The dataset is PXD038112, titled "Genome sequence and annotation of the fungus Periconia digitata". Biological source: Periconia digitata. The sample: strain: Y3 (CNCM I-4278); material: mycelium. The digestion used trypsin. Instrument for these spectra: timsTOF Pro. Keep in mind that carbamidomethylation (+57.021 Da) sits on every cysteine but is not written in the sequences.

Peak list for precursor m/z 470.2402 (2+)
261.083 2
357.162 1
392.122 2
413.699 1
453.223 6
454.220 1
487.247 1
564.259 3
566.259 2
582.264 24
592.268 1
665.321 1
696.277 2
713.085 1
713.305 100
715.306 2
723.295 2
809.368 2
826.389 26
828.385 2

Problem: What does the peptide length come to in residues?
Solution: 7 residues.

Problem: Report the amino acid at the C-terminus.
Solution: R = arginine.

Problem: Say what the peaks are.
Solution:
453.22 → y3
582.26 → y4
713.31 → y5
357.16 → y5^2
826.39 → y6
413.70 → y6^2
487.25 → b4
564.26 → y4-H2O
696.28 → y5-NH3
809.37 → y6-NH3

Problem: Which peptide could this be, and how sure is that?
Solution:
#1 LLMEMFR [99%]

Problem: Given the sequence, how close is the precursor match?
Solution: The m/z should be 470.2432 in theory, so the error is -6.3 ppm.

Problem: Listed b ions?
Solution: b4.

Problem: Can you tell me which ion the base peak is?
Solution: What appears at m/z 713.305 is y5, namely the last 5 residues (MEMFR), charge 1+.